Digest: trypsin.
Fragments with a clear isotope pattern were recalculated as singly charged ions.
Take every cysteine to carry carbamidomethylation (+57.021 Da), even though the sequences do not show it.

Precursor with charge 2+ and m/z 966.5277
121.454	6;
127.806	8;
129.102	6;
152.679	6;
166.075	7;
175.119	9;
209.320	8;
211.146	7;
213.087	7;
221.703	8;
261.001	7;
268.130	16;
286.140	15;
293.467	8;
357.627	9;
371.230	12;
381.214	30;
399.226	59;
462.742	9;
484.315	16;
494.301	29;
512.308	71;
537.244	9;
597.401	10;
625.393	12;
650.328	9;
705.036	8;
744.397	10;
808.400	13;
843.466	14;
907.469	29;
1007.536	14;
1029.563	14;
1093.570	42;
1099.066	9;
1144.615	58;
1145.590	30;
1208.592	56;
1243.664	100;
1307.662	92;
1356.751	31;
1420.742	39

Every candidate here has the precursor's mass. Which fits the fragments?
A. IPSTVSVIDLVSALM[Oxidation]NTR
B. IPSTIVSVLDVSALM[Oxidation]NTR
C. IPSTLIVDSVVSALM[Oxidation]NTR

IPSTLIVDSVVSALM[Oxidation]NTR, listed as C. Counting the matched b and y ions gives 7 for A, 9 for B and 13 for C.

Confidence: 99%
Peak annotations:
  1243.66 y12-CH4SO
  1307.66 y12
  512.31 b5
  399.23 b4
  1208.59 y11
  1093.57 y10
  1420.74 y13
  1356.75 y13-CH4SO
  381.21 b4-H2O
  494.30 b5-H2O
  907.47 y8
  484.32 a5
  268.13 int. PST-H2O
  286.14 int. PST
  843.47 y8-CH4SO
  1029.56 y10-CH4SO
  808.40 y7
  371.23 a4
  625.39 b6
  744.40 y7-CH4SO
  597.40 a6
  537.24 y4
  175.12 y1
  650.33 y5
  211.15 b2